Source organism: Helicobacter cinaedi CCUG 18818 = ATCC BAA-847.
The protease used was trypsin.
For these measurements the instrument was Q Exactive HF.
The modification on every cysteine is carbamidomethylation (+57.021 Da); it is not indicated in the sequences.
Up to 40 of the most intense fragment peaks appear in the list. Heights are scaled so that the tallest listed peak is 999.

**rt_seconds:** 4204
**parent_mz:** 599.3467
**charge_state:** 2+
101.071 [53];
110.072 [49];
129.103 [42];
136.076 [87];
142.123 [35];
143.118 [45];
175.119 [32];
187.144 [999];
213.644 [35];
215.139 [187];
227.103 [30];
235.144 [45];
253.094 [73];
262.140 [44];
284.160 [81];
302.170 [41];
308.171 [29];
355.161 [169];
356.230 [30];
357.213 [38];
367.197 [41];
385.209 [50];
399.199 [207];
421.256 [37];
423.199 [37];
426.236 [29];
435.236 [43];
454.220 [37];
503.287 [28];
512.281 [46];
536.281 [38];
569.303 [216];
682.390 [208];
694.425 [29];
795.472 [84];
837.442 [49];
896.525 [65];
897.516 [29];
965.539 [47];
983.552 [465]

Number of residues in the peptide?
It has 11 residues.

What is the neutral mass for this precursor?
First m/z − 1.00728, then × 2: 1196.679 Da.

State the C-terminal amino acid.
Residue: lysine (K).

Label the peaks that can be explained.
110.072 -> immonium H, 129.103 -> y1-H2O, 187.144 -> a2, 215.139 -> b2, 253.094 -> internal-HD, 262.140 -> y2, 284.160 -> b3-H2O, 302.170 -> b3, 308.171 -> internal-GLH, 385.209 -> b4-H2O, 399.199 -> y3, 421.256 -> internal-LGLH, 423.199 -> internal-GLHD, 512.281 -> y4, 569.303 -> y5, 682.390 -> y6, 795.472 -> y7, 896.525 -> y8, 965.539 -> y9-H2O, 983.552 -> y9

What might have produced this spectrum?
  TISTILGLHDK (0.99)

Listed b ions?
b2 and b3.

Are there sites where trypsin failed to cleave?
None were missed.